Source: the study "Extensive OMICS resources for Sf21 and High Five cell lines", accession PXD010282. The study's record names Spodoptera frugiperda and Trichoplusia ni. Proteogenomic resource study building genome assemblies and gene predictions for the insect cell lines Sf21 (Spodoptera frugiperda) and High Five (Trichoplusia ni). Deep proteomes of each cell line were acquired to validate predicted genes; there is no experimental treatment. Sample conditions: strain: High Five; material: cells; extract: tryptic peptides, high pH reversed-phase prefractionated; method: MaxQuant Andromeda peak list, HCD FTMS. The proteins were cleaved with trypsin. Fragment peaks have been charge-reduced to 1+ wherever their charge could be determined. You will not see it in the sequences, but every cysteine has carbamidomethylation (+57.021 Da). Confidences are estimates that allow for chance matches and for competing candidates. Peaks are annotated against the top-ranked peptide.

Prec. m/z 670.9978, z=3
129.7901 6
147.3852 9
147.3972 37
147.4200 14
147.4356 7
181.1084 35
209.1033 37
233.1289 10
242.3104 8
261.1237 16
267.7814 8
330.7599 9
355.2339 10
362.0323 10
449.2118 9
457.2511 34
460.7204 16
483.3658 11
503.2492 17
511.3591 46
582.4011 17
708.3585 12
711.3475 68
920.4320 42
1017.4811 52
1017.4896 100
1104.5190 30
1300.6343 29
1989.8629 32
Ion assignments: 181.1084 = a(2), 209.1033 = b(2), 233.1289 = internal-PY-CO, 261.1237 = internal-PY, 457.2511 = y(4), 460.7204 = y(8)++, 503.2492 = internal-PYLE, 708.3585 = y(6), 711.3475 = b(6), 920.4320 = y(8), 1017.4896 = y(9), 1104.5190 = y(10), 1300.6343 = y(12)
Best match: HAPYLEPVSPPDNHPANR [90%]
Theoretical neutral mass: 2009.9708 Da | Precursor mass error: +0.4 ppm | Cleavages seen: 7 of 17 | Measured neutral mass: 2009.972 Da | Order not fixed by the main ion series: H1-A2, P3-E6, P7-V8, P11-D12, N13-H14, P15-R18